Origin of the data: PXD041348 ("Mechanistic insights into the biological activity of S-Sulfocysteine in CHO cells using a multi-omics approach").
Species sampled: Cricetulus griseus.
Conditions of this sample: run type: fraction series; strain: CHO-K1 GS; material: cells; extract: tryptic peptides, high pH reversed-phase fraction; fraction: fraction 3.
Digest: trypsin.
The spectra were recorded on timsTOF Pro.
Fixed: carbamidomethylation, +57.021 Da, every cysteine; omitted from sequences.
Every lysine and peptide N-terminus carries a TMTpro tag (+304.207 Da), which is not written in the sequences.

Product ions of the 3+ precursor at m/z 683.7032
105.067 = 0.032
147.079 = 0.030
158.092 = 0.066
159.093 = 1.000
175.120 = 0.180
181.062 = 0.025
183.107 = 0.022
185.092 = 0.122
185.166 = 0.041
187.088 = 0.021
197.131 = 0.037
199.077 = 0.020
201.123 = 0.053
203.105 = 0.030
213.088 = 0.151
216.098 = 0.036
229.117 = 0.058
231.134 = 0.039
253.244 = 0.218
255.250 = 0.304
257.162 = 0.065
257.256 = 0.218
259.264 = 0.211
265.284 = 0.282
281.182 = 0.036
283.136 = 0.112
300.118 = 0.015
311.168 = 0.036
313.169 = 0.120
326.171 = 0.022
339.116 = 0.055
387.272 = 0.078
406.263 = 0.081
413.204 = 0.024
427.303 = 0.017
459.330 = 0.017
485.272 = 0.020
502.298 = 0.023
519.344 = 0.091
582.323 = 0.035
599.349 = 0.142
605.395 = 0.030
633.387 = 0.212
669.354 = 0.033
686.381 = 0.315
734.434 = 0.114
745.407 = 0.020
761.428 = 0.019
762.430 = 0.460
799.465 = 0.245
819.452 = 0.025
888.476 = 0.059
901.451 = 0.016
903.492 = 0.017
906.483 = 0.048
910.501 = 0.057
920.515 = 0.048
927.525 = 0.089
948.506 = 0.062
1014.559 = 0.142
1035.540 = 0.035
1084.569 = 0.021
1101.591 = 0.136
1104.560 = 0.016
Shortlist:
1. TLNEWSSQISPDLVR 0.99
Modifications: only the fixed ones
Matched intensity: 67%
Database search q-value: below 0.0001
Measured neutral mass: 2048.088 Da
Residues whose order the peaks leave open: L13-V14
Interpreted peaks:
y1: 175.120
y3: 387.272
y4: 502.298
y5: 599.349
y6: 686.381
y7: 799.465
y8: 927.525
y9: 1014.559
y10: 1101.591
b1: 406.263
b2: 519.344
b3: 633.387
b4: 762.430
b5: 948.506
b6: 1035.540
y1-NH3: 158.092
y2-NH3: 257.162
y4-NH3: 485.272
y5-NH3: 582.323
y6-NH3: 669.354
y8-NH3: 910.501
y10-NH3: 1084.569
b4-NH3: 745.407
b7-H2O: 1104.560
a3: 605.395
a4: 734.434
a5: 920.515
int. SP: 185.092
int. IS: 201.123
int. PD: 213.088
int. SQ: 216.098
int. DL: 229.117
int. SPD: 300.118
int. PDL: 326.171
int. ISPD: 413.204
imm W: 159.093